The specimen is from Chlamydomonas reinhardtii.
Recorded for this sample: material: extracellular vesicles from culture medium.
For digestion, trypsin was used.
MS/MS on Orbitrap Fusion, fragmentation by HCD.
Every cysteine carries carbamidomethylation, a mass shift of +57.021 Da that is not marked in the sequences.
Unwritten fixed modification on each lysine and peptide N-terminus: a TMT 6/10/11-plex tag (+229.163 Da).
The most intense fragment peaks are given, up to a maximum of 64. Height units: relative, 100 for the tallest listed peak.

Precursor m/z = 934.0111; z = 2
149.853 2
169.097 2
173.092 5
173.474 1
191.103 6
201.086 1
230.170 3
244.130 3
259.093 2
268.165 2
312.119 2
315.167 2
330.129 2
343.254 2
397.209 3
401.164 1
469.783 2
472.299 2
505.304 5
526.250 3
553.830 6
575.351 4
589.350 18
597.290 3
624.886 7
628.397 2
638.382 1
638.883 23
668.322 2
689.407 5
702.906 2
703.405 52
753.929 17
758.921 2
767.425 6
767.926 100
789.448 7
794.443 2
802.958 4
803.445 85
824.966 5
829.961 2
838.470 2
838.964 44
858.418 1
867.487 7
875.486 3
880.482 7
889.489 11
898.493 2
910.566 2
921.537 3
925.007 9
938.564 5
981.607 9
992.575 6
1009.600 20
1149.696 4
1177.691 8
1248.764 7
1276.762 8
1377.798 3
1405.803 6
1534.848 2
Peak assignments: 191.103 [y2] | 858.418 [y9] | 343.254 [b1] | 472.299 [b2] | 628.397 [b3] | 938.564 [b7] | 1009.600 [b8] | 505.304 [b8^2] | 553.830 [b9^2] | 1177.691 [b10] | 589.350 [b10^2] | 1276.762 [b11] | 638.883 [b11^2] | 1405.803 [b12] | 703.405 [b12^2] | 1534.848 [b13] | 767.926 [b13^2] | 803.445 [b14^2] | 838.964 [b15^2] | 889.489 [b16^2] | 173.092 [y2-H2O] | 244.130 [y3-H2O] | 315.167 [y4-H2O] | 921.537 [b7-NH3] | 992.575 [b8-NH3] | 758.921 [b13-H2O^2] | 794.443 [b14-H2O^2] | 829.961 [b15-H2O^2] | 880.482 [b16-H2O^2] | 910.566 [a7] | 981.607 [a8] | 1149.696 [a10] | 1248.764 [a11] | 925.007 [precursor-H2O^2] | 169.097 [int PA] | 201.086 [int EA] | 259.093 [int EE] | 268.165 [int PAV] | 312.119 [int EEA-H2O] | 330.129 [int EEA] | 397.209 [int PAVE] | 526.250 [int PAVEE] | 597.290 [int PAVEEA] | 230.170 [cleaved tag]
Peptide: IERPAAAAPAVEEAATA, 99%
Bond coverage: 13 of 16
Source protein: Small ribosomal subunit protein eS1 (CHLREDRAFT_168484, A8HS48)
Residues: 243-259